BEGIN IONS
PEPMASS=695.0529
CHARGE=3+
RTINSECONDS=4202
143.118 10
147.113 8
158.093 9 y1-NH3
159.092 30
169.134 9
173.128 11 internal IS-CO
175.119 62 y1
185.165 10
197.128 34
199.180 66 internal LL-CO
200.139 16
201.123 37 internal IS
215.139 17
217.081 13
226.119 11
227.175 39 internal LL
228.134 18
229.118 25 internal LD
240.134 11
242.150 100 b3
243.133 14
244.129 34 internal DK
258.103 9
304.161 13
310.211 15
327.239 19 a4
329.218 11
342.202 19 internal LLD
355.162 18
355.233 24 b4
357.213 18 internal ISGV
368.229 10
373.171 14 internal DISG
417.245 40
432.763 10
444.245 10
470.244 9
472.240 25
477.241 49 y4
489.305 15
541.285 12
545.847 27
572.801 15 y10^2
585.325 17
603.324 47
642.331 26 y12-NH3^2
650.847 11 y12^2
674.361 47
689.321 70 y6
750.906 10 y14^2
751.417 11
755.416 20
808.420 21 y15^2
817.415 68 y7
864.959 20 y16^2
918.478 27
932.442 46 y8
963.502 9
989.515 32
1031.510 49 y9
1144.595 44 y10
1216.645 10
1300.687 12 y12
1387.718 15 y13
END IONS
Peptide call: GALLLDISGVIVDKPDSSQR, 0.99
Mods: none; Chemical formula: C90H155N25O31; Error: +2.3 ppm; Intensity explained: 59%; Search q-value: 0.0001; Taxon: Escherichia coli; Observed mass: 2082.137 Da; Order taken from the database: G1-L3, G9-V10, P15-D16, S17-Q19
Probably co-isolated: SGMSEFDINIAYLTATGHR (3+), giving y4 470.244, y5 541.285, y7 755.416, y8 918.478, y9 989.515, y11 1216.645

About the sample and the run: Taxonomy: Escherichia coli. Peptides were produced with trypsin as the protease. Instrument and fragmentation method: Q Exactive, HCD.